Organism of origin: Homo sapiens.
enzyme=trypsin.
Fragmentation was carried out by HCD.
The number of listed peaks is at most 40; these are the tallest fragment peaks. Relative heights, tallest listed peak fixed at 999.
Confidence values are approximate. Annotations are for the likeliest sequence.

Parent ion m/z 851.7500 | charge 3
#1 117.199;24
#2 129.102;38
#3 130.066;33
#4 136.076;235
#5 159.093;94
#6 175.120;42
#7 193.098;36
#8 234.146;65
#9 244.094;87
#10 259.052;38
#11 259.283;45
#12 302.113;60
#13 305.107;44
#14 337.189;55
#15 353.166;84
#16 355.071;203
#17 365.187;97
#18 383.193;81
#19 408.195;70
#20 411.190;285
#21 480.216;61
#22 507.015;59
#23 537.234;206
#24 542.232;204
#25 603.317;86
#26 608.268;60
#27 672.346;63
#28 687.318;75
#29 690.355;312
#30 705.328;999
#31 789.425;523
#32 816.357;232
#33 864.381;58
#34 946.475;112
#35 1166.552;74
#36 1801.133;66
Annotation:
234.15	y2 +SK
365.19	y3 +M
480.22	y4 +D
537.23	y5 +G
608.27	y6 +A
705.33	y7 +P
353.17	y7^2
946.48	y9 +LQ
1166.55	y11 +GY
672.35	b6
129.10	y1-H2O
687.32	y7-H2O
816.36	y8-NH3
408.20	y8-H2O^2
411.19	b4-NH3
542.23	b5-NH3
244.09	int AGD
136.08	Imm-Y
Putative peptide: QEGLMIASSLLN(+0.98)EGYLQPAGDMSK
How sure: 55%
Next best: Q(+0.98)EGLMIASSLLNEGYLQPAGDMSK (25%); QEGLMIASSLLNEGYLQPAGDMSK as its M+1 isotope (5%)